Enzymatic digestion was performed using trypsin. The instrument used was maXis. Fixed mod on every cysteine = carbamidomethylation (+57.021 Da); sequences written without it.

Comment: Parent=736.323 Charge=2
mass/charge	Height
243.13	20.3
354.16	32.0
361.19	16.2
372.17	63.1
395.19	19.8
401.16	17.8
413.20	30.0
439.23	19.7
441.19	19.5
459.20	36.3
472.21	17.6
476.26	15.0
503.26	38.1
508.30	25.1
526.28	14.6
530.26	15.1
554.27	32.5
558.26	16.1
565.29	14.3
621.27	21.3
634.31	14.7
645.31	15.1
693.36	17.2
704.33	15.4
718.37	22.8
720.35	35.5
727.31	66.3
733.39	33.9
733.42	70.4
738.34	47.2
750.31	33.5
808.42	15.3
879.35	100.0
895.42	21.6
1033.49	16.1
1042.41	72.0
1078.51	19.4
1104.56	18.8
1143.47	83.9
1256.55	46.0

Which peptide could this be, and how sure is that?
#1 QSLTYEEMEGER [0.99]

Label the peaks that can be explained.
879.35 y7, 1143.47 y9, 1042.41 y8, 727.31 parent-H2O^2, 1256.55 y10, 750.31 y6, 413.20 b4-NH3, 621.27 y5, 472.21 y4-H2O, 361.19 y3, 704.33 b6-H2O

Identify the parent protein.
Splicing factor SF3a60 homolog (ATO, Q9FG01), residues 351 to 362 (shared; other genes: 2).

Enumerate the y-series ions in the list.
y3, y5, y6, y7, y8, y9 and y10.

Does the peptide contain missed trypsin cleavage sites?
It has none.